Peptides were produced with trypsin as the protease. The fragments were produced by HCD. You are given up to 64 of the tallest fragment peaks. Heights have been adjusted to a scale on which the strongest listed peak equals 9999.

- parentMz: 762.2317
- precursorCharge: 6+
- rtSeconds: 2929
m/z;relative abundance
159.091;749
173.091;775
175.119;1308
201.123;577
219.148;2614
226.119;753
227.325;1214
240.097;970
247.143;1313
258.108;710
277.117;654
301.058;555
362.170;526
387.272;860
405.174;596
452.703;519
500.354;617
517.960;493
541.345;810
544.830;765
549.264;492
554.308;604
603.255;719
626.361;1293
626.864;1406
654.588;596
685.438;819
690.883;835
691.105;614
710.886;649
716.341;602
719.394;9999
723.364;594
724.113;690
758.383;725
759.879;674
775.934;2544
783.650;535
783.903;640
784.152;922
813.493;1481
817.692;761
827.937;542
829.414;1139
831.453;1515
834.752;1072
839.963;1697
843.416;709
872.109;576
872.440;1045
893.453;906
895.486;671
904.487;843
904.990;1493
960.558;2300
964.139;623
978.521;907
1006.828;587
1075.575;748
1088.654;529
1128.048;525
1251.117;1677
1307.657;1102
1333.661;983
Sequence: VFDEFKPLVEEPQNLIKQNCELFEQLGEYKFQNALLVR
Confidence: very high
Also possible: n/a
Molecular formula: C210H323N51O61S
Mass error: +0.1 ppm
Bonds covered: 20 of 37
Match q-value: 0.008
Neutral mass: 4567.347 Da
What each peak is: [(175.12, "y1"), (387.27, "y3"), (500.35, "y4"), (685.44, "y6"), (813.49, "y7"), (960.56, "y8"), (1088.65, "y9"), (544.83, "y9^2"), (626.36, "y10^2"), (690.88, "y11^2"), (719.39, "y12^2"), (775.93, "y13^2"), (839.96, "y14^2"), (904.49, "y15^2"), (247.14, "b2"), (362.17, "b3"), (1075.58, "b9"), (1333.66, "b11"), (893.45, "b15^2"), (1251.12, "b21^2"), (1307.66, "b22^2"), (872.11, "b22^3"), (964.14, "b24^3"), (1006.83, "b25^3"), (710.89, "y12-NH3^2"), (831.45, "y14-NH3^2"), (895.49, "y15-H2O^2"), (219.15, "a2"), (226.12, "internal PQ"), (240.10, "internal EQ-H2O"), (258.11, "internal EQ"), (277.12, "internal EF"), (405.17, "internal FEQ"), (626.86, "y10^2 M+1"), (872.44, "b22^3 M+1"), (904.99, "y15^2 M+1")]